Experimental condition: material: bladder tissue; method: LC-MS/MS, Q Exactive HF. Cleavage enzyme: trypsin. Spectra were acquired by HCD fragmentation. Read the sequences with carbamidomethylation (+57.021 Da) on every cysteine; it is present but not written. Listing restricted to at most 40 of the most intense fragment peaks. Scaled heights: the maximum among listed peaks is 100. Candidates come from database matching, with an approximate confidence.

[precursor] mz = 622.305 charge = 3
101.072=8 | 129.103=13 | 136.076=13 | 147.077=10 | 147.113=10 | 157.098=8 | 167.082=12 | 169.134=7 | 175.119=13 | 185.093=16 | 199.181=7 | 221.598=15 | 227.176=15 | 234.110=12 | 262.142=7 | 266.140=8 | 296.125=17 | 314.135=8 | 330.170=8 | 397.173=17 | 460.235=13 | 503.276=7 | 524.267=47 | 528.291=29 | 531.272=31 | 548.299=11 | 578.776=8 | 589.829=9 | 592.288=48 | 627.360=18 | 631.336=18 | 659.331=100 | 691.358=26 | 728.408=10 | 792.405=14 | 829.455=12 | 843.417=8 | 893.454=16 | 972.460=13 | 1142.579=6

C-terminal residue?
Arginine, i.e. R.

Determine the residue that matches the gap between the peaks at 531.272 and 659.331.
Delta = 128.059; match: glutamine (Q) (residue mass 128.059).

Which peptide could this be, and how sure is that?
1. RMTAAQPSETTVGNM[Oxidation]VR (99%)

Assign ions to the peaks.
101.072: imm. Q; 129.103: int(VG-CO); 157.098: int(VG); 167.082: int(PS-H2O); 175.119: y1; 185.093: int(PS); 266.140: b5++; 296.125: int(PSE-H2O); 314.135: int(PSE); 330.170: b6++; 460.235: b4; 503.276: a5; 528.291: y5-CH4SO; 531.272: b5; 578.776: b11-H2O++; 592.288: y5; 627.360: y6-CH4SO; 631.336: a6; 659.331: b6; 691.358: y6; 728.408: y7-CH4SO; 792.405: y7; 829.455: y8-CH4SO; 843.417: b8; 893.454: y8; 972.460: b9; 1142.579: y11-CH4SO

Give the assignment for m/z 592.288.
m/z 592.288 is identified as y5, representing the last 5 residues (GNMVR), charge 1+.

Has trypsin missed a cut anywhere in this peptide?
1 found, after R1.